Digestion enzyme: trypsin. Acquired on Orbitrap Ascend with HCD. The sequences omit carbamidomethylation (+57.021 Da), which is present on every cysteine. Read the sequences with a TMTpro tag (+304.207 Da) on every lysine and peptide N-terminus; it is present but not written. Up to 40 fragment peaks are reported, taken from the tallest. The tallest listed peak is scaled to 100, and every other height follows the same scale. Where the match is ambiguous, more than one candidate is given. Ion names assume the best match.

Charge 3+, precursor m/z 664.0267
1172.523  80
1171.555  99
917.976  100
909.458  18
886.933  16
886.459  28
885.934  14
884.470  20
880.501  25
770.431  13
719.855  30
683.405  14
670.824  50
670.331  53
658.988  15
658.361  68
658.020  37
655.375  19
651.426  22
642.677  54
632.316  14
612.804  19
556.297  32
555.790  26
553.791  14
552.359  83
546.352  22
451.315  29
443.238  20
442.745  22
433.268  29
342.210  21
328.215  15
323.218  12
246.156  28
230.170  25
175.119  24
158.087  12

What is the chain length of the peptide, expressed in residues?
It has 13 residues.

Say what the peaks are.
y1 = 451.315; y2 = 552.359; y3 = 651.426; y5 = 880.501; y7^2 = 553.791; b1 = 433.268; b2 = 546.352; b3 = 683.405; b3^2 = 342.210; b4 = 770.431; b6 = 884.470; b6^2 = 442.745; b8^2 = 555.790; b9^2 = 612.804; b10^2 = 670.331; b11^2 = 719.855; prec-18^3 = 658.020; prec-17^3 = 658.361

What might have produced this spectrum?
QLHSGGPENDVTK [99%]